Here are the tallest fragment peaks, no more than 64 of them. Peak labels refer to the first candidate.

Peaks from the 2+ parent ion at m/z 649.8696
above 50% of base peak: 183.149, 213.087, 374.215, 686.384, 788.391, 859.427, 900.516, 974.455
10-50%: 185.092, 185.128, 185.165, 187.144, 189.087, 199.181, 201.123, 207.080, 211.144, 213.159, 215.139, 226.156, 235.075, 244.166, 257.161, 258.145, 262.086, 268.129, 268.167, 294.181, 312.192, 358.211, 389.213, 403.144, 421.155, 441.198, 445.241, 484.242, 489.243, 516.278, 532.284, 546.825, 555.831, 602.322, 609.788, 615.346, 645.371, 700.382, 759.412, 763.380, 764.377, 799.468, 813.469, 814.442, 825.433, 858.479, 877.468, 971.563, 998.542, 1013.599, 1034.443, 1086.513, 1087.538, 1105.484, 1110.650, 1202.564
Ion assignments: 244.166: y2, 358.211: y3, 445.241: y4, 516.278: y5, 615.346: y6, 686.384: y7, 799.468: y8, 900.516: y9, 1013.599: y10, 1110.650: y11, 555.831: y11++, 189.087: b2, 226.156: y2-H2O, 546.825: y11-H2O++, 268.129: b3-H2O, 258.145: a3, 294.181: int TPL-H2O, 312.192: int TPL
First choice: STPLTLAVASNPK, almost certain, 99%
Chemical formula: C57H99N15O19; Theoretical neutral mass: 1297.7242 Da; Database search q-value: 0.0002; Source protein: 2-succinyl-5-enolpyruvyl-6-hydroxy-3-cyclohexene-1-carboxylate synthase (menD, Q8KBE8); Position in protein: 34-46; Measured neutral mass: 1297.725 Da

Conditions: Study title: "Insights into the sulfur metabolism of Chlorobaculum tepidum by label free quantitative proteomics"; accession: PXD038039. Species of origin: Chlorobaculum tepidum TLS. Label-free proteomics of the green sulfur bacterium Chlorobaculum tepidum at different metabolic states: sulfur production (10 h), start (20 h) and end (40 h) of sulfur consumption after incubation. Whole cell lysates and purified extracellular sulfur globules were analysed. Recorded for this sample: material: extracellular sulfur globules; time: 40 hours post incubation. Enzymatic digestion was performed using trypsin. Fragmented using HCD.